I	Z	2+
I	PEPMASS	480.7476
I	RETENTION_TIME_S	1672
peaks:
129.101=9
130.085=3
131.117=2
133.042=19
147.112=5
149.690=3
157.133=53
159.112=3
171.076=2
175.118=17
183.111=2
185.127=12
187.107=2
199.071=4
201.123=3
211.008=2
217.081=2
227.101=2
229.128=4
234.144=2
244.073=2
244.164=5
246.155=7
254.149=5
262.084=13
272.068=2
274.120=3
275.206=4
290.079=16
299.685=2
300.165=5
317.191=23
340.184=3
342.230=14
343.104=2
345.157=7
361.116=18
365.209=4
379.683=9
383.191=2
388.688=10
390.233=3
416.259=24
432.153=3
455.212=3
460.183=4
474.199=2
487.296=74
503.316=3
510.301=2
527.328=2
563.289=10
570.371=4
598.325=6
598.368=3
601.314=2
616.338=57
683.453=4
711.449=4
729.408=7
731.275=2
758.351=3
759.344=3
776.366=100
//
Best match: ALC[+57.0215]EAVAAR
Match probability: 99%
Mods: carbamidomethylation on C3
Precursor mass error: -5.4 ppm
Matched intensity: 78%
Cleavages seen: 7 of 8
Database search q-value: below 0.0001
Residues whose order the peaks leave open: A1-L2
Fragment ions: 776.37 = y7 | 487.30 = y5 | 616.34 = y6 | 157.13 = a2 | 416.26 = y4 | 317.19 = y3 | 133.04 = C(cam) immonium | 361.12 = internal C[+57.0215]EA | 175.12 = y1 | 290.08 = internal C[+57.0215]E | 262.08 = internal C[+57.0215]E-CO | 185.13 = b2 | 388.69 = y7++ | 379.68 = y7-H2O++ | 246.16 = y2 | 345.16 = b3 | 598.33 = y6-H2O | 300.17 = y3-NH3 | 460.18 = internal C[+57.0215]EAV | 229.13 = y2-NH3 | 759.34 = y7-NH3 | 274.12 = internal LC[+57.0215] | 758.35 = y7-H2O | 272.07 = internal C[+57.0215]E-H2O | 343.10 = internal C[+57.0215]EA-H2O | 474.20 = b4

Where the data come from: Protease: trypsin. The fragmentation method was HCD, and the measurements were made on Orbitrap Fusion Lumos.